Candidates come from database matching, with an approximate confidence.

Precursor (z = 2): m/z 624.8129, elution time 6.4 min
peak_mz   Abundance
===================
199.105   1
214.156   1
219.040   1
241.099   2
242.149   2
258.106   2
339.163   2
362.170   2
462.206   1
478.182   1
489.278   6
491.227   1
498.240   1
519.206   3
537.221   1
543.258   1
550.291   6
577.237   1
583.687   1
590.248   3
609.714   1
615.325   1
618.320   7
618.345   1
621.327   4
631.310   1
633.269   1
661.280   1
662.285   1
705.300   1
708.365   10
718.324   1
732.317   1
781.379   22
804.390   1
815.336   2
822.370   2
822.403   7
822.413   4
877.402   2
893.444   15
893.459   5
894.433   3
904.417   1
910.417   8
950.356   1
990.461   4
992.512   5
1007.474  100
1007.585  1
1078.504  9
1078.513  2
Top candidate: (+57.02)-LAPEYEAAATR
Conf.: probable, 85%
Next best: n/a
Mods: carbamidomethylation on the N-terminus
Precursor error: -2.7 ppm
Cleavages seen: 6 of 10
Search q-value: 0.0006
Precursor neutral mass: 1247.611 Da
Stretches of unproven order: A7-R11
Fragment assignments: 1007.474 y9, 781.379 y7, 910.417 y8, 618.320 y6, 489.278 y5, 990.461 y9-NH3, 519.206 int(PEYE), 1078.513 y10, 242.149 b2, 214.156 a2, 661.280 int(PEYEAA), 631.310 b5

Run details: Material from Mus musculus was analysed. Peptides were produced with trypsin as the protease.